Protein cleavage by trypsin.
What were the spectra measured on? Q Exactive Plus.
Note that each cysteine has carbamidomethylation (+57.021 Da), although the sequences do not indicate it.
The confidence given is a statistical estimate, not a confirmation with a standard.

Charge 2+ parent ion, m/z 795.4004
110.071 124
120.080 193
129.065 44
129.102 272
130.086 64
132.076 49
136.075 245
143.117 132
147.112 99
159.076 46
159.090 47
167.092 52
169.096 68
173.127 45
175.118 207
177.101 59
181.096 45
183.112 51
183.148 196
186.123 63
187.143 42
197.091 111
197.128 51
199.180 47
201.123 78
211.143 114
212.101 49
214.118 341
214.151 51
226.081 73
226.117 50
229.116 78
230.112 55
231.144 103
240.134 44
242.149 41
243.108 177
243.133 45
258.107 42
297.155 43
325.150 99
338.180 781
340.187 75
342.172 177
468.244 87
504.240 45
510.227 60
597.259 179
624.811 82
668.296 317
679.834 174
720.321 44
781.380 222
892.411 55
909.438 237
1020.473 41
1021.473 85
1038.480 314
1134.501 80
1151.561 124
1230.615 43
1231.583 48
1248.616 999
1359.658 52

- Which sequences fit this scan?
  VNQPIEQLASGDYR [99%]

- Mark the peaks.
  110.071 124 ?
120.080 193 ?
129.065 44 ?
129.102 272 ?
130.086 64 ?
132.076 49 ?
136.075 245 immonium Y
143.117 132 ?
147.112 99 ?
159.076 46 int(AS)
159.090 47 ?
167.092 52 ?
169.096 68 ?
173.127 45 ?
175.118 207 y1
177.101 59 ?
181.096 45 ?
183.112 51 ?
183.148 196 int(PI-CO)
186.123 63 a2
187.143 42 ?
197.091 111 b2-NH3
197.128 51 ?
199.180 47 ?
201.123 78 ?
211.143 114 int(PI)
212.101 49 ?
214.118 341 b2
214.151 51 ?
226.081 73 ?
226.117 50 int(QP)
229.116 78 ?
230.112 55 int(EQ-CO)
231.144 103 ?
240.134 44 ?
242.149 41 int(QL)
243.108 177 int(NQ)
243.133 45 int(IE)
258.107 42 int(EQ)
297.155 43 ?
325.150 99 b3-NH3
338.180 781 y2
340.187 75 int(PIE)
342.172 177 b3
468.244 87 int(QPIE)
504.240 45 ?
510.227 60 y4
597.259 179 y5
624.811 82 y11++
668.296 317 y6
679.834 174 y12-H2O++
720.321 44 ?
781.380 222 y7
892.411 55 y8-NH3
909.438 237 y8
1020.473 41 y9-H2O
1021.473 85 ?
1038.480 314 y9
1134.501 80 ?
1151.561 124 y10
1230.615 43 y11-H2O
1231.583 48 y11-NH3
1248.616 999 y11
1359.658 52 y12-NH3

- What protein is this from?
  Carbonic anhydrase (PTTT1_LOCUS47138, A0A8J9SF66), residues 141 to 154.

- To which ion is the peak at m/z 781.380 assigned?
  The peak at m/z 781.380 belongs to y7, i.e. the last 7 residues (LASGDYR), charge 1+.

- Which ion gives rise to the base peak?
  m/z 1248.616 is identified as y11, representing the last 11 residues (PIEQLASGDYR), charge 1+.

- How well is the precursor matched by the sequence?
  Theoretical m/z = 795.3995, thus error = +1.1 ppm.